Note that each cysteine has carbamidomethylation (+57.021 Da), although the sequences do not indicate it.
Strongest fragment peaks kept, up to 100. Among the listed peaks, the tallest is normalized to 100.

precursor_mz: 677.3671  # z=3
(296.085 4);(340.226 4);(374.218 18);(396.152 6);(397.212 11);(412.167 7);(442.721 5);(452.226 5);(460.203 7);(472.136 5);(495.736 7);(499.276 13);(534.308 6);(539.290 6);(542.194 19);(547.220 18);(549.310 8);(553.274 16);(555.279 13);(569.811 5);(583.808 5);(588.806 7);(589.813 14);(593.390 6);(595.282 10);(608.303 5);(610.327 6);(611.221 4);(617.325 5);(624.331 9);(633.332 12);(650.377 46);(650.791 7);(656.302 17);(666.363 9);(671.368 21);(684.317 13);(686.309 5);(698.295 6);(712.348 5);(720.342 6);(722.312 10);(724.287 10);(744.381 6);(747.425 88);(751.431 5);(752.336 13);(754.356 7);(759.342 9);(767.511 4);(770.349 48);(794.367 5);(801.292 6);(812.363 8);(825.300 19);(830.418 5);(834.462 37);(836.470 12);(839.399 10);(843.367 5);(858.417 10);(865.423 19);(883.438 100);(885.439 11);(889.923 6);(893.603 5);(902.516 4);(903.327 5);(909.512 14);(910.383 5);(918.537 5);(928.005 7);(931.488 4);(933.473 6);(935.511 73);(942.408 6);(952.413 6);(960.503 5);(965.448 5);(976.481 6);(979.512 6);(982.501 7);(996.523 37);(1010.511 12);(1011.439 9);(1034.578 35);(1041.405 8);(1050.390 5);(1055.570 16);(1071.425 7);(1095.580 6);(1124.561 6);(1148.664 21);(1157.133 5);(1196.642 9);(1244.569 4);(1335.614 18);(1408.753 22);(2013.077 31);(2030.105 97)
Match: EHEFINILVTSPPQHLR, 0.99
Formula: C92H144N26O26
Calculated monoisotopic mass: 2029.0745 Da
Precursor mass error: +2.4 ppm
Explained intensity: 44%
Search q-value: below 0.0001
Measured neutral mass: 2029.079 Da
Residues the ladder does not order: E1-E3, F4-I5, P13-R17
Fragment assignments: 374.218 -> y6 2+, 396.152 -> b3, 539.290 -> b9-H2O 2+, 589.813 -> b10-H2O 2+, 633.332 -> b11-H2O 2+, 650.377 -> y5, 656.302 -> b5, 671.368 -> precursor-H2O 3+, 747.425 -> y6, 752.336 -> b6-H2O, 770.349 -> b6, 834.462 -> y7, 865.423 -> b7-H2O, 883.438 -> b7, 935.511 -> y8, 996.523 -> b8, 1034.578 -> y9, 1095.580 -> b9, 1196.642 -> b10

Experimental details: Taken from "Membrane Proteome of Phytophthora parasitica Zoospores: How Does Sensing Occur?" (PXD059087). Species of origin: Phytophthora nicotianae. Sample details: material: zoospore flagella membrane fraction; time: zoospore stage; medium: V8 liquid medium, then 2% water agar for 7 days, zoospores released in water; extract: membrane-enriched (Mem-PER), SDS-PAGE gel band in-gel tryptic digest. Protease used: trypsin. Note that the instrument was timsTOF Pro.